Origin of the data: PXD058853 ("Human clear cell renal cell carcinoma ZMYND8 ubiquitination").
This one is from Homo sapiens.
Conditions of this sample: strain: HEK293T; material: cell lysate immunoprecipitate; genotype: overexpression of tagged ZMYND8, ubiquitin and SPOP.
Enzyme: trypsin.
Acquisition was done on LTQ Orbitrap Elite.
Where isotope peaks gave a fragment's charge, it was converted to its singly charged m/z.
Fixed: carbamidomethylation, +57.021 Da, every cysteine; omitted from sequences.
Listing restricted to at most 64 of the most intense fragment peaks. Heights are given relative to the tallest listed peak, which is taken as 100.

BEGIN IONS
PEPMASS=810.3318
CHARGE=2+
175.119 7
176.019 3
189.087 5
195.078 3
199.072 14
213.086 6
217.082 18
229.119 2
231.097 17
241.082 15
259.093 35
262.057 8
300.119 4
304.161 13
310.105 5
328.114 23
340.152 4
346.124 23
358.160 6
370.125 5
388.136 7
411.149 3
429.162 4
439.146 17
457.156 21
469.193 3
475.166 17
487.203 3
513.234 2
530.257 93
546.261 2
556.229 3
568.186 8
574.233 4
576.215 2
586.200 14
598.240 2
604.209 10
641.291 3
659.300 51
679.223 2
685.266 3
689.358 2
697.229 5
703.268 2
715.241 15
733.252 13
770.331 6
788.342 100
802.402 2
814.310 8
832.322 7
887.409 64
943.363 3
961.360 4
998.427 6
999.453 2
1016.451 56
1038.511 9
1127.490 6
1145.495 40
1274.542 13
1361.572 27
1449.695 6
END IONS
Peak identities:
175.12 y1
304.16 y2
530.26 y4
659.30 y5
788.34 y6
887.41 y7
1016.45 y8
1145.50 y9
1274.54 y10
1361.57 y11
259.09 b2
346.12 b3
475.17 b4
604.21 b5
733.25 b6
832.32 b7
961.36 b8
513.23 y4-17
641.29 y5-18
770.33 y6-18
1127.49 y9-18
241.08 b2-18
328.11 b3-18
457.16 b4-18
586.20 b5-18
715.24 b6-18
814.31 b7-18
231.10 a2
576.22 a5
189.09 ES-28 internal
199.07 ES-18 internal
217.08 ES internal
229.12 EV internal
340.15 EEV-18 internal
358.16 EEV internal
370.13 EEE-18 internal
388.14 EEE internal
487.20 EEEV internal
Proposed sequence: EESEEEVEEPEER
Est. probability: 99%
Elemental formula: C64H98N16O33; Precursor mass error: +0.5 ppm; Protein's organism: Homo sapiens; Order not shown by the fragments: P10-E11